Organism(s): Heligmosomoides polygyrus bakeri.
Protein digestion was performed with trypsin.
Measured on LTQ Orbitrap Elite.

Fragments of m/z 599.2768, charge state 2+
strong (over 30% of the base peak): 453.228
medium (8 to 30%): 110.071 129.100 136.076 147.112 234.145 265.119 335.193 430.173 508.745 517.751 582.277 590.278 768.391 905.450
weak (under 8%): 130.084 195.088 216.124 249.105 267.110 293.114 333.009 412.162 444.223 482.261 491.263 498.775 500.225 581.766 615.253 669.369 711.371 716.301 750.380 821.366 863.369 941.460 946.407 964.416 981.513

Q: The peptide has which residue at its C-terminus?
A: Lysine (K).

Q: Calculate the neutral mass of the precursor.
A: 1196.539 Da. Working: subtract the proton mass 1.00728 from the m/z, then multiply by 2.

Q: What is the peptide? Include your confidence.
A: YEHGQTFTSK
ID confidence: 90%
Could also be: none

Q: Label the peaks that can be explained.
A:
- 147.112: y1+
- 234.145: y2+
- 335.193: y3+
- 482.261: y4+
- 711.371: y6+
- 768.391: y7+
- 905.450: y8+
- 453.228: y8++
- 517.751: y9++
- 293.114: b2+
- 430.173: b3+
- 615.253: b5+
- 716.301: b6+
- 863.369: b7+
- 964.416: b8+
- 130.084: y1-NH3+
- 750.380: y7-H2O+
- 444.223: y8-H2O++
- 508.745: y9-H2O++
- 412.162: b3-H2O+
- 946.407: b8-H2O+
- 265.119: a2+
- 590.278: precursor-H2O++
- 195.088: internal-HG
- 267.110: internal-EH
- 110.071: imm H
- 136.076: imm Y

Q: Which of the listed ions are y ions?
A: y1, y2, y3, y4, y6, y7, y8 and y9.